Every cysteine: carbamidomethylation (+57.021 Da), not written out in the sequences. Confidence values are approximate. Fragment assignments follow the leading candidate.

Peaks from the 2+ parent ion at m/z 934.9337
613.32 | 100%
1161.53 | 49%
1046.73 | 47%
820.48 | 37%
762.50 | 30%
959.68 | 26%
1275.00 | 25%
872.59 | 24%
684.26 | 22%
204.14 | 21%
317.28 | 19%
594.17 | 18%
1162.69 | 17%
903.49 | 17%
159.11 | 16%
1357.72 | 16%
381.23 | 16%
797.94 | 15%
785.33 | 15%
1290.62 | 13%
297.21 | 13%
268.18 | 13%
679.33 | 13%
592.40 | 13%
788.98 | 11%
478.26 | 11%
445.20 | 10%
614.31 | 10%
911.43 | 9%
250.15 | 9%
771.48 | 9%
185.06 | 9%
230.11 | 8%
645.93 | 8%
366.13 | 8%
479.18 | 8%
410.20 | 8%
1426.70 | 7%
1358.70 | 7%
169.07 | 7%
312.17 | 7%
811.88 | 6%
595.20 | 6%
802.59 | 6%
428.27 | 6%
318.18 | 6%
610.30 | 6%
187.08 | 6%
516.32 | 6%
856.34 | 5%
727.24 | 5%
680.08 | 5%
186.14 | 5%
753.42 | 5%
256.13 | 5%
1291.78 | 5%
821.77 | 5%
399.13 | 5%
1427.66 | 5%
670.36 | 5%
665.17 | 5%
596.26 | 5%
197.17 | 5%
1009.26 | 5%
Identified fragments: [(159.11, "b(2)"), (187.08, "y(2)-NH3"), (204.14, "y(2)"), (230.11, "b(3)"), (317.28, "y(3)"), (445.20, "y(4)"), (516.32, "y(5)"), (610.30, "b(7)-H3PO4"), (613.32, "y(6)"), (614.31, "y(6)+i"), (684.26, "y(7)"), (771.48, "y(16)-H3PO4^2"), (785.33, "y(8)"), (820.48, "y(16)^2"), (872.59, "y(9)"), (959.68, "y(10)"), (1046.73, "y(11)"), (1161.53, "y(12)"), (1162.69, "y(12)+i"), (1357.72, "y(14)-H2O")]
Hits:
1. SAAPS(+79.97)TLDSSSTAPAQLGK (prob. 0.50)
2. SAAPST(+79.97)LDSSSTAPAQLGK (prob. 0.45)
From protein: Signal recognition particle receptor subunit beta (SRPRB, Q9Y5M8) | Protein positions: 209-227 | Precursor neutral mass: 1867.853 Da

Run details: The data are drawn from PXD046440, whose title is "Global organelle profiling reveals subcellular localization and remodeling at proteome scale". The study covers Homo sapiens and Human coronavirus OC43. Recorded for this sample: strain: HEK293; material: cells. Digestion: trypsin. Fragmentation: HCD; instrument: Orbitrap Fusion Lumos. The fragment scans are low resolution (about ±0.5 m/z).